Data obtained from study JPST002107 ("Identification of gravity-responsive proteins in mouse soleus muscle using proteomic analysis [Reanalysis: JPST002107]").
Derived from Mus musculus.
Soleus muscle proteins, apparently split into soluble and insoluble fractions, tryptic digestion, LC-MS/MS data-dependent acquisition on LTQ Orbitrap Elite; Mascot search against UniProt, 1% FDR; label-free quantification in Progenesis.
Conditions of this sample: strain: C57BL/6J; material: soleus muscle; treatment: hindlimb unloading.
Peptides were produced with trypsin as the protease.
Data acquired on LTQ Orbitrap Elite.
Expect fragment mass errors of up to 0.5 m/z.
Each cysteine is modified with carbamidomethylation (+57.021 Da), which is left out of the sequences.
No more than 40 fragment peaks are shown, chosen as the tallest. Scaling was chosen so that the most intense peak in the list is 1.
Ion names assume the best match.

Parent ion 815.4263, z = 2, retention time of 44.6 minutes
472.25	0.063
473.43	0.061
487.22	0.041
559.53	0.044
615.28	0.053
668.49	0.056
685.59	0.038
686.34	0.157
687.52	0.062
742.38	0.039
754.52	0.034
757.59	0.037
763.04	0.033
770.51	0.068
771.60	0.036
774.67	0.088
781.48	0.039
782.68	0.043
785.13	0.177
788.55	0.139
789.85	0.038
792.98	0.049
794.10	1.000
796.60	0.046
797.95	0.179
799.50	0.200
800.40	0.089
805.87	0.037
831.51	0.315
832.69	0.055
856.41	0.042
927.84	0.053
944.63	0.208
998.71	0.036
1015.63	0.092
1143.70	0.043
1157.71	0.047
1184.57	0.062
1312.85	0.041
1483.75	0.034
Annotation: 559.53 (y4); 774.67 (y6); 831.51 (y7); 944.63 (y8); 1015.63 (y9); 1143.70 (y10); 487.22 (b4); 615.28 (b5); 686.34 (b6); 799.50 (b7); 856.41 (b8); 1184.57 (b11); 1483.75 (b13); 757.59 (y6-NH3); 998.71 (y9-NH3); 668.49 (b6-H2O); 781.48 (b7-H2O); 800.40 (b7 M+1); 832.69 (y7 M+1)
Ranking: {"IEDEQALGSQLQK[Carbamyl]K": 0.90}
Chemical formula: C68H116N20O26
Calculated mass: 1628.8370 Da
Precursor mass error: +0.7 ppm
Intensity explained: 43%
Bonds covered: 8 of 13
Source protein: Myosin-7 (Myh7, Q91Z83)
Order not shown by the fragments: I1-E4, S9-Q10, Q12-K13